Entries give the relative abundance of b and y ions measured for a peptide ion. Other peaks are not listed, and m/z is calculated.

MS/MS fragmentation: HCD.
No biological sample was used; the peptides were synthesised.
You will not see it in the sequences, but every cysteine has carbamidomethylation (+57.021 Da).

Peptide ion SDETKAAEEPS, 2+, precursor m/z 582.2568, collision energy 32
106.0499 <4%> = y1+
203.0663 <10%> = b2+
203.1026 <100%> = y2+
332.1089 <4%> = b3+
332.1452 <1%> = y3+
433.1565 <5%> = b4+
561.2515 <2%> = b5+
632.2886 <8%> = b6+
703.3257 <6%> = b7+
731.3570 <2%> = y7+
832.3683 <10%> = b8+
961.4109 <19%> = b9+

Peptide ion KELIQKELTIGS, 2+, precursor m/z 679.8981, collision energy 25
106.0499 <2%> = y1+
163.0713 <8%> = y2+
258.1448 <26%> = b2+
276.1554 <23%> = y3+
371.2289 <36%> = b3+
377.2031 <14%> = y4+
435.2582 <3%> = b7++
484.3130 <49%> = b4+
490.2871 <5%> = y5+
491.8002 <11%> = b8++
542.3240 <42%> = b9++
551.3293 <1%> = y10++
598.8661 <100%> = b10++
612.3715 <34%> = b5+
615.8506 <2%> = y11++
619.3297 <4%> = y6+
627.3768 <37%> = b11++
740.4665 <13%> = b6+
747.4247 <21%> = y7+
869.5091 <12%> = b7+
875.4833 <24%> = y8+
982.5931 <24%> = b8+
988.5673 <13%> = y9+
1083.6409 <28%> = b9+
1101.6514 <17%> = y10+
1196.7249 <4%> = b10+
1230.6940 <12%> = y11+

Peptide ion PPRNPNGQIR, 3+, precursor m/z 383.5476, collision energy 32
175.1190 <38%> = y1+
233.1321 <6%> = b4++
473.2831 <10%> = y4+
477.7650 <6%> = y8++
526.2914 <100%> = y9++
587.3260 <6%> = y5+
684.3787 <13%> = y6+
798.4217 <7%> = y7+

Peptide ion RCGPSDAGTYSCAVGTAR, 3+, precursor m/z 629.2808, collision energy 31
175.1190 <21%> = y1+
246.1561 <9%> = y2+
317.1390 <4%> = b2+
347.2037 <5%> = y3+
367.6843 <3%> = y7++
372.6583 <9%> = b7++
374.1605 <3%> = b3+
401.1690 <3%> = b8++
404.2252 <95%> = y4+
451.6929 <16%> = b9++
503.2936 <60%> = y5+
558.2453 <4%> = b5+
574.3307 <75%> = y6+
576.7405 <5%> = b11++
673.2722 <43%> = b6+
734.3614 <65%> = y7+
744.3093 <27%> = b7+
801.3308 <39%> = b8+
821.3934 <100%> = y8+
902.3785 <55%> = b9+
984.4567 <36%> = y9+
1065.4418 <11%> = b10+
1085.5044 <4%> = y10+
1152.4739 <4%> = b11+

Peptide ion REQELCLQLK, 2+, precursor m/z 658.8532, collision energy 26
147.1128 <38%> = y1+
260.1969 <54%> = y2+
286.1510 <3%> = b2+
328.6718 <4%> = b5++
388.2554 <13%> = y3+
408.6871 <22%> = b6++
414.2096 <3%> = b3+
465.2291 <21%> = b7++
501.3395 <8%> = y4+
529.2584 <20%> = b8++
543.2521 <16%> = b4+
585.8004 <12%> = b9++
656.3362 <33%> = b5+
661.3702 <9%> = y5+
774.4542 <8%> = y6+
816.3669 <44%> = b6+
903.4968 <2%> = y7+
929.4509 <47%> = b7+
1031.5554 <3%> = y8+
1057.5095 <100%> = b8+
1160.5980 <4%> = y9+
1170.5936 <50%> = b9+

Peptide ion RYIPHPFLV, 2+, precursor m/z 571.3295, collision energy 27
231.1703 <5%> = y2+
334.1874 <19%> = b5++
378.2387 <2%> = y3+
382.7137 <10%> = b6++
433.2558 <13%> = b3+
456.2480 <87%> = b7++
475.2915 <43%> = y4+
512.7900 <88%> = b8++
530.3085 <3%> = b4+
612.3504 <1%> = y5+
667.3674 <100%> = b5+
709.4032 <7%> = y6+
764.4202 <1%> = b6+
911.4886 <3%> = b7+
985.5505 <1%> = y8+